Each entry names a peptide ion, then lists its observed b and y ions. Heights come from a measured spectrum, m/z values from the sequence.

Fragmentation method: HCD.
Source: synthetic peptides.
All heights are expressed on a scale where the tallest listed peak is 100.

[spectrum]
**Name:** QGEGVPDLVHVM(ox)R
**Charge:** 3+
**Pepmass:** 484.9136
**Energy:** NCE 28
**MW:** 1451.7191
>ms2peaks
175.119 / 2 "y_1"
186.087 / 2 "b_2"
279.644 / 9 "y_4^2"
315.130 / 2 "b_3"
322.154 / 2 "y_2"
329.179 / 3 "y_5^2"
385.721 / 8 "y_6^2"
421.223 / 6 "y_3"
443.234 / 4 "y_7^2"
471.220 / 1 "b_5"
491.761 / 100 "y_8^2"
541.295 / 4 "y_9^2"
558.282 / 16 "y_4"
569.805 / 8 "y_10^2"
634.327 / 2 "y_11^2"
657.350 / 6 "y_5"
662.838 / 1 "y_12^2"
770.434 / 3 "y_6"
885.461 / 3 "y_7"
982.514 / 5 "y_8"

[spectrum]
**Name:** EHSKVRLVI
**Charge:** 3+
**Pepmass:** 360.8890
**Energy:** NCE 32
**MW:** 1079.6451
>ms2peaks
132.102 / 100 "y_1"
231.170 / 8 "y_2"
267.109 / 85 "b_2"
354.141 / 10 "b_3"
364.263 / 4 "y_6^2"
369.206 / 42 "b_6^2"
425.748 / 18 "b_7^2"
475.283 / 11 "b_8^2"
476.309 / 6 "y_8^2"
500.355 / 26 "y_4"
599.424 / 30 "y_5"
727.519 / 5 "y_6"
737.405 / 7 "b_6"
814.551 / 13 "y_7"
850.489 / 4 "b_7"

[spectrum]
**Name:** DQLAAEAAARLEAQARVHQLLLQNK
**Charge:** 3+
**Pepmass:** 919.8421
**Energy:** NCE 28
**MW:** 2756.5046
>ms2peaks
147.113 / 52 "y_1"
244.093 / 100 "b_2"
261.156 / 76 "y_2"
357.177 / 21 "b_3"
389.214 / 30 "y_3"
428.214 / 23 "b_4"
499.251 / 16 "b_5"
502.298 / 23 "y_4"
833.437 / 33 "b_16^2"
1065.616 / 19 "y_19^2"
1072.072 / 36 "b_20^2"
1128.614 / 70 "b_21^2"
1165.656 / 23 "y_21^2"
1185.156 / 71 "b_22^2"
1249.185 / 62 "b_23^2"

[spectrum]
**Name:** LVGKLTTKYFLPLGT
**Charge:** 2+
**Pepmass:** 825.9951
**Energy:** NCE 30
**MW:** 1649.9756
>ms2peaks
120.066 / 1 "y_1"
177.087 / 3 "y_2"
213.160 / 15 "b_2"
270.181 / 3 "b_3"
290.171 / 5 "y_3"
387.224 / 100 "y_4"
398.276 / 9 "b_4"
500.308 / 10 "y_5"
502.811 / 1 "b_9^2"
511.360 / 16 "b_5"
576.345 / 2 "b_10^2"
612.408 / 6 "b_6"
632.887 / 3 "b_11^2"
647.376 / 1 "y_6"
681.413 / 8 "b_12^2"
691.408 / 2 "y_12^2"
713.456 / 4 "b_7"
719.919 / 3 "y_13^2"
737.955 / 4 "b_13^2"
766.466 / 2 "b_14^2"
769.453 / 1 "y_14^2"
810.440 / 1 "y_7"
841.551 / 4 "b_8"
938.535 / 2 "y_8"
1004.614 / 3 "b_9"
1039.582 / 2 "y_9"
1140.630 / 6 "y_10"
1151.682 / 8 "b_10"
1253.714 / 5 "y_11"
1264.766 / 30 "b_11"
1361.819 / 1 "b_12"
1381.809 / 1 "y_12"
1438.830 / 2 "y_13"
1474.903 / 1 "b_13"

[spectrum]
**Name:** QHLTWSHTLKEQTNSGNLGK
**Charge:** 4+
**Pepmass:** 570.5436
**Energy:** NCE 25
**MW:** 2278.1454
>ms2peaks
147.113 / 23 "y_1"
204.134 / 21 "y_2"
266.125 / 16 "b_2"
488.283 / 20 "y_5"
509.602 / 34 "y_14^3"
530.939 / 7 "b_13^3"
538.613 / 9 "y_15^3"
552.783 / 12 "b_9^2"
575.315 / 46 "y_6"
600.639 / 17 "y_16^3"
634.322 / 80 "y_17^3"
644.846 / 21 "y_12^2"
666.336 / 22 "b_5"
672.017 / 100 "y_18^3"
689.358 / 23 "y_7"
695.370 / 68 "y_13^2"
711.687 / 8 "b_19^3"
717.703 / 12 "y_19^3"
753.368 / 9 "b_6"
763.900 / 12 "y_14^2"
790.405 / 14 "y_8"
896.442 / 12 "b_15^2"

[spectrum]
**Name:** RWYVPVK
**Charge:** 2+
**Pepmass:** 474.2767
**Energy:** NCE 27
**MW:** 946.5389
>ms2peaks
147.113 / 47 "y_1"
246.181 / 3 "y_2"
303.163 / 7 "b_4^2"
343.234 / 29 "y_3"
351.690 / 9 "b_5^2"
442.302 / 1 "y_4"
506.251 / 13 "b_3"
605.319 / 100 "b_4"
702.372 / 2 "b_5"
791.445 / 2 "y_6"
801.441 / 58 "b_6"

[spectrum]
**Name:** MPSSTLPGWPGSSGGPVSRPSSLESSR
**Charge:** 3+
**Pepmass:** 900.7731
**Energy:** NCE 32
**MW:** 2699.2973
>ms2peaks
175.119 / 4 "y_1"
229.101 / 2 "b_2"
316.133 / 2 "b_3"
349.183 / 3 "y_3"
403.165 / 1 "b_4"
504.212 / 2 "b_5"
591.310 / 2 "y_5"
617.296 / 2 "b_6"
795.398 / 2 "y_16^2"
823.908 / 3 "y_17^2"
862.427 / 5 "y_8"
872.435 / 36 "y_18^2"
957.450 / 2 "b_9"
965.474 / 4 "y_19^2"
993.985 / 7 "y_20^2"
1042.511 / 100 "y_21^2"
1099.053 / 7 "y_22^2"
1149.577 / 4 "y_23^2"
1193.093 / 3 "y_24^2"
1236.609 / 8 "y_25^2"
1285.136 / 2 "y_26^2"

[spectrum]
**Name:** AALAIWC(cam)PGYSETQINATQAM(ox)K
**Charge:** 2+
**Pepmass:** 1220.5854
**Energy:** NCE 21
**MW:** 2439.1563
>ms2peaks
327.203 / 23 "b_4"
440.287 / 25 "b_5"
594.292 / 6 "y_5"
626.366 / 34 "b_6"
779.364 / 21 "y_14^2"
779.372 / 21 "y_7"
786.397 / 68 "b_7"
827.891 / 10 "y_15^2"
892.456 / 7 "y_8"
907.906 / 24 "y_16^2"
1000.946 / 44 "y_17^2"
1057.488 / 15 "y_18^2"
1093.006 / 11 "y_19^2"
1103.534 / 9 "b_10"
1121.562 / 7 "y_10"
1319.609 / 6 "b_12"
1337.637 / 28 "y_12"
1654.774 / 100 "y_15"
1661.799 / 11 "b_15"
1814.805 / 34 "y_16"

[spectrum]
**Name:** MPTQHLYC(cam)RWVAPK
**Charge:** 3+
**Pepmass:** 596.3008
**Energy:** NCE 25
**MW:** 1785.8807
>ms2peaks
147.113 / 5 "y_1"
229.101 / 2 "b_2"
244.166 / 22 "y_2"
315.203 / 4 "y_3"
330.148 / 2 "b_3"
458.207 / 1 "b_4"
458.745 / 2 "y_7^2"
540.276 / 6 "y_8^2"
595.266 / 2 "b_5"
596.818 / 91 "y_9^2"
665.348 / 19 "y_10^2"
687.316 / 2 "b_10^2"
708.350 / 2 "b_6"
729.377 / 16 "y_11^2"
736.850 / 9 "b_11^2"
772.368 / 36 "b_12^2"
779.901 / 34 "y_12^2"
828.427 / 100 "y_13^2"
871.413 / 2 "b_7"
1079.546 / 2 "y_8"

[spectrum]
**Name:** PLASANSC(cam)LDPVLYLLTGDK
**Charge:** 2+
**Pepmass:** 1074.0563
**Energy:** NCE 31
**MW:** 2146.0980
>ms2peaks
147.113 / 11 "y_1"
211.144 / 61 "b_2"
262.140 / 5 "y_2"
282.181 / 47 "b_3"
319.161 / 23 "y_3"
369.213 / 23 "b_4"
420.209 / 56 "y_4"
440.250 / 8 "b_5"
533.293 / 44 "y_5"
554.293 / 11 "b_6"
641.325 / 7 "b_7"
646.377 / 43 "y_6"
801.356 / 4 "b_8"
809.440 / 40 "y_7"
914.440 / 5 "b_9"
922.524 / 29 "y_8"
1021.593 / 5 "y_9"
1029.467 / 34 "b_10"
1118.646 / 100 "y_10"
1225.588 / 14 "b_12"
1233.672 / 33 "y_11"
1338.672 / 6 "b_13"
1346.757 / 16 "y_12"
1506.787 / 14 "y_13"
1593.819 / 16 "y_14"
1707.862 / 10 "y_15"
1778.899 / 5 "y_16"
1865.931 / 5 "y_17"
1936.969 / 2 "y_18"